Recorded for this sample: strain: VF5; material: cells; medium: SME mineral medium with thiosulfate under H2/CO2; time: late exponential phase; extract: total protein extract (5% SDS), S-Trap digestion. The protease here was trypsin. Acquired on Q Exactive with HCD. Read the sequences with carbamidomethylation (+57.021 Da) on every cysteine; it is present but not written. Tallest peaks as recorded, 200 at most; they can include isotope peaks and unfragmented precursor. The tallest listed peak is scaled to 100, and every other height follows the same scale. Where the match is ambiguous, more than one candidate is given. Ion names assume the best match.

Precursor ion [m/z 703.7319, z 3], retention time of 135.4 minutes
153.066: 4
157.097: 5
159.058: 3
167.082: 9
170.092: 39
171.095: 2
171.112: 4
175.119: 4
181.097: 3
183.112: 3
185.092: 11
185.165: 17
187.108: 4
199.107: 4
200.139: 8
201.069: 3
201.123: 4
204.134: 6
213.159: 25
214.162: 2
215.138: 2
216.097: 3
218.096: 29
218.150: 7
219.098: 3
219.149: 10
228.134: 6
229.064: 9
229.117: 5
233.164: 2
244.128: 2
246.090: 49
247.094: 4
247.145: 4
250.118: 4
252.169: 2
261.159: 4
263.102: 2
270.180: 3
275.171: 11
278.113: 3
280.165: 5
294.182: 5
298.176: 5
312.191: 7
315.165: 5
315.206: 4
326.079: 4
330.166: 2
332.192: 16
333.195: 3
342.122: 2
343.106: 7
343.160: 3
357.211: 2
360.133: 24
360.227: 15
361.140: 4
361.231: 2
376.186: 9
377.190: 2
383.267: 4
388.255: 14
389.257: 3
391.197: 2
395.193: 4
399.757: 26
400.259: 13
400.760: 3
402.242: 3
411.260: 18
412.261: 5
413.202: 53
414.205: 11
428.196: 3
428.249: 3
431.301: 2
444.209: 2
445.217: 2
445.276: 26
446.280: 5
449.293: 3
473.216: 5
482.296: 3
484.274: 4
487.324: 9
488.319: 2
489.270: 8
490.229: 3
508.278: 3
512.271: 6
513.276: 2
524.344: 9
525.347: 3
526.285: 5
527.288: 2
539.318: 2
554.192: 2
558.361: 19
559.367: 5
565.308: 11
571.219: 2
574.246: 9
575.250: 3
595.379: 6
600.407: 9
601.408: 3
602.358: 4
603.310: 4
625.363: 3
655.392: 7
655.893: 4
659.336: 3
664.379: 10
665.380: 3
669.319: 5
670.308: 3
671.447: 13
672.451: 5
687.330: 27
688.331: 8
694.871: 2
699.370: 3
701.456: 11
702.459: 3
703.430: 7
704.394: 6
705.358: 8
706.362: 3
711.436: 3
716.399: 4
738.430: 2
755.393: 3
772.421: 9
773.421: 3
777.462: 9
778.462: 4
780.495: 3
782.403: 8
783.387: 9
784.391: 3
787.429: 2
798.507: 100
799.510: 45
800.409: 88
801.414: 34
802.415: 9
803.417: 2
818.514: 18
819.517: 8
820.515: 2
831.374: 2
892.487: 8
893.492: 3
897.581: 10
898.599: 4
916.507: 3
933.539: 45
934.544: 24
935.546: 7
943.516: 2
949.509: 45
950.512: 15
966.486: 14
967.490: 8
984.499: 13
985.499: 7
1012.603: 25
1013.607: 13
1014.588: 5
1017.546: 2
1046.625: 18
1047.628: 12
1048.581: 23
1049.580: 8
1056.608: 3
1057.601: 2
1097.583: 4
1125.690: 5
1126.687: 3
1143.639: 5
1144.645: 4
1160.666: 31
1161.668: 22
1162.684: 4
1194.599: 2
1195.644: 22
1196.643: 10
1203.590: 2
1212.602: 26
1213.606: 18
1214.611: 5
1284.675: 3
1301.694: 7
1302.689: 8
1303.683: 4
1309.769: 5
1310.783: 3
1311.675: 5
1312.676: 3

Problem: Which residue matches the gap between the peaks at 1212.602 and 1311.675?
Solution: A residue mass of 99.068, that of valine (V), matches the observed gap of 99.073.

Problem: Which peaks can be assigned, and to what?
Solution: 187.11 y2-17, 204.13 y2, 244.13 b2, 275.17 y3, 280.17 internal LPS-18, 294.18 internal PTL-18, 298.18 internal LPS, 312.19 internal PTL, 330.17 internal TDL, 388.26 y4, 389.26 y4 M+1, 399.76 y8(2+), 400.26 y8(2+) M+1, 400.76 y8(2+) M+2, 411.26 internal LLPS, 412.26 internal LLPS M+1, 413.20 internal PSID, 414.21 internal PSID M+1, 444.21 internal NTDL, 449.29 y9(2+), 487.32 y5, 512.27 internal PSIDV, 513.28 internal PSIDV M+1, 524.34 internal PTLVI, 525.35 internal PTLVI M+1, 574.25 b5, 575.25 b5 M+1, 595.38 internal PTLVIA, 600.41 y6, 601.41 y6 M+1, 655.39 y13(2+), 655.89 y13(2+) M+1, 659.34 a6, 669.32 b6-18, 670.31 b6-17, 687.33 b6, 688.33 b6 M+1, 701.46 y7, 702.46 y7 M+1, 755.39 b14(2+), 772.42 a7, 773.42 a7 M+1, 780.50 y8-18, 782.40 b7-18, 783.39 b7-17, 784.39 b7-17 M+1, 798.51 y8, 799.51 y8 M+1, 800.41 b7, 801.41 b7 M+1, 802.42 b7 M+2, 803.42 b7 M+3, 897.58 y9, 933.54 y18(2+), 966.49 b9-18, 967.49 b9-18 M+1, 984.50 b9, 985.50 b9 M+1, 1012.60 y10, 1013.61 y10 M+1, 1097.58 b10, 1125.69 y11, 1126.69 y11 M+1, 1194.60 b11-18, 1212.60 b11, 1213.61 b11 M+1, 1214.61 b11 M+2, 1309.77 y13, 1310.78 y13 M+1, 1311.68 b12, 1312.68 b12 M+1

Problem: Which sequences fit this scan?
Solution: KDNTDLLPSIDVPTLVIAGK, high